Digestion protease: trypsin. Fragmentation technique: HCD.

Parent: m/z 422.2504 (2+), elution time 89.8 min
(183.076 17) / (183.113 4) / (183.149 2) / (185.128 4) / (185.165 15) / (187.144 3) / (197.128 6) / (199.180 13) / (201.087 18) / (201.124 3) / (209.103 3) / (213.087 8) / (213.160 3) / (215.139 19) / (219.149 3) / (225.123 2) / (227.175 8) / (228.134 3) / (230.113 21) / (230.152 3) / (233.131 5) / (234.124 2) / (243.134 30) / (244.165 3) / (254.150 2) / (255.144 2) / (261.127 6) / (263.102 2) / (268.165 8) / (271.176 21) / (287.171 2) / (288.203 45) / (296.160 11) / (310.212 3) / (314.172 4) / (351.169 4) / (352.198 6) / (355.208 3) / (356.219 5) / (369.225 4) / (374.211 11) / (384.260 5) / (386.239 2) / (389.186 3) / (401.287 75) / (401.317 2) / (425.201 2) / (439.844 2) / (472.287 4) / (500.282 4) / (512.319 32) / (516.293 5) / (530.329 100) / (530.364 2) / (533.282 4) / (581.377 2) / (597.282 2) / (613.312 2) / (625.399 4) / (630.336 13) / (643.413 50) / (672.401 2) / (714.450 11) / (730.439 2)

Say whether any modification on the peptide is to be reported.
The answer is no.

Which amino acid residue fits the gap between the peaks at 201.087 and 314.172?
Spacing 113.085 -> leucine or isoleucine (L/I), residue mass 113.084.

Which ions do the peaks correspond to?
y2 at 288.203; y3 at 401.287; y4 at 530.329; y5 at 643.413; y6 at 714.450; b2 at 201.087; b3 at 314.172; y2-NH3 at 271.176; y3-NH3 at 384.260; y4-H2O at 512.319; y5-H2O at 625.399; b2-H2O at 183.076; b3-H2O at 296.160; b4-H2O at 425.201; int. AL at 185.128; int. II-CO at 199.180; int. LE-CO at 215.139; int. LE-H2O at 225.123; int. II at 227.175; int. LE at 243.134; int. LEI at 356.219

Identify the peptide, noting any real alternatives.
EALEIIR
Confidence: 0.99

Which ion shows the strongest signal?
m/z 530.329 is y4: the last 4 residues (EIIR), charge 1+.